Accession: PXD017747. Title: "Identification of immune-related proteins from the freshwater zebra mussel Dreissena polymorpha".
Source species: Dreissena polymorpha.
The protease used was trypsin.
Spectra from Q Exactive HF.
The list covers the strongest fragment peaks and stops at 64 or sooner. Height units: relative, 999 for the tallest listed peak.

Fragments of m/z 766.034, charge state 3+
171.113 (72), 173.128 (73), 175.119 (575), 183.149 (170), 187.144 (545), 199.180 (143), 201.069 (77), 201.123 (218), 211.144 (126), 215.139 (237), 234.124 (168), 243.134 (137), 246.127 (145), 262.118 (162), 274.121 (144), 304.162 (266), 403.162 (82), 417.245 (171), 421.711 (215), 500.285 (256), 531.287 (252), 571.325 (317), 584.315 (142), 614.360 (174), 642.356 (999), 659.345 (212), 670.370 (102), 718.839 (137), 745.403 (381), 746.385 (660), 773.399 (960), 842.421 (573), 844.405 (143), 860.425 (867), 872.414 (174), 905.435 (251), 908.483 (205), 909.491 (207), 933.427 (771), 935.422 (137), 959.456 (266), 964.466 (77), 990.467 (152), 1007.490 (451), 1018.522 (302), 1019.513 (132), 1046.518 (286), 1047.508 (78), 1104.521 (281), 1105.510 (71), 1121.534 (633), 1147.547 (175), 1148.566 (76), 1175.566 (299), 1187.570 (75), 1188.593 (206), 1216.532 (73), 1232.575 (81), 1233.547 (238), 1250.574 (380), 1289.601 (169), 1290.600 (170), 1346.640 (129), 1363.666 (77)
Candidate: RTLEAAMC[+57.0215]LENFNSQNIER
Chance of being right: 0.99
Mods: carbamidomethylation on C8
Elemental formula: C94H154N30O33S2
Monoisotopic mass: 2295.0736 Da
Matched intensity: 81%
Bonds covered: 15 of 18
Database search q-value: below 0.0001
Measured neutral mass: 2295.080 Da
Residues the ladder does not order: R1-E4
Assignments:
ion	m/z
b6	642.356
b7	773.399
y7	860.425
b8	933.427
y6	746.385
y9	1121.534
y1	175.119
y7-H2O	842.421
internal TL-CO	187.144
y8	1007.490
a7	745.403
y10	1250.574
b5	571.325
a9	1018.522
b10	1175.566
b9	1046.518
y9-NH3	1104.521
y2	304.162
b4	500.285
y4	531.287
a8	905.435
y10-NH3	1233.547
internal TL	215.139
y7-H2O++	421.711
y5	659.345
a6	614.360
y3	417.245
b11 iso1	1290.600
b11	1289.601
internal NF-CO	234.124
internal NF	262.118
y8-NH3	990.467
internal C[+57.0215]L-CO	246.127
internal C[+57.0215]L	274.121
b12++	718.839
internal LE	243.134
y11-NH3	1346.640
internal C[+57.0215]LE	403.162
y10-H2O	1232.575
y11	1363.666